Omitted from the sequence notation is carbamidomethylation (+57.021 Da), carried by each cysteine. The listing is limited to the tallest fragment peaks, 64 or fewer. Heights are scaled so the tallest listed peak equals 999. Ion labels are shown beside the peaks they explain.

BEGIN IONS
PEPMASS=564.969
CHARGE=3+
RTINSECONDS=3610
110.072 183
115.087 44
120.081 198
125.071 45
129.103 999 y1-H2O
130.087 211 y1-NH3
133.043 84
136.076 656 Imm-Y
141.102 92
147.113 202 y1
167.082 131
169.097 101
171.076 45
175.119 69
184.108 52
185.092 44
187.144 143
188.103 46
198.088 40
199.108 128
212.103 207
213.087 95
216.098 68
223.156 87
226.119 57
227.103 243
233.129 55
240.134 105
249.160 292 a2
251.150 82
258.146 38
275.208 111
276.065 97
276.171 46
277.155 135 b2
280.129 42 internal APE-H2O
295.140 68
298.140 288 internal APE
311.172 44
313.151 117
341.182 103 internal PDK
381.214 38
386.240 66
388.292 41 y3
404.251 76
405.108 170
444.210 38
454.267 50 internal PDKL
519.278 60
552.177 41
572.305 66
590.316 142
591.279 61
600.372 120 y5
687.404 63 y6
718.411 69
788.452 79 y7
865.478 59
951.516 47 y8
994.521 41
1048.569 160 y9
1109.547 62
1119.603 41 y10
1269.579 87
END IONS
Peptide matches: {"IYAPEAPYTSPDKLK": 0.98}
Modified residues: none
Chemical formula: C79H121N17O24
Theoretical neutral mass: 1691.8770 Da
Explained intensity: 47%
Bonds covered: 9 of 14
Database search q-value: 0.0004
Source protein: Sister chromatid cohesion protein PDS5 homolog B (Pds5b, Q4VA53)
Location: 90-104
Stretches of unproven order: I1-Y2, A3-E5, P11-D12, K13-L14

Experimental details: Sampled organism(s): Mus musculus. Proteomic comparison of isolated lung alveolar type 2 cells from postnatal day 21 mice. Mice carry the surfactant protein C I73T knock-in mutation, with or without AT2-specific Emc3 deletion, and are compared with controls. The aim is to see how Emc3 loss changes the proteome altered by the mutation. Conditions of this sample: strain: C57BL/6J; material: isolated lung alveolar type 2 cells; genotype: Sftpc I73T knock-in (I73T/CreERT). Digestion: trypsin. Mass spectrometer: Q Exactive HF. Fragmentation method: HCD.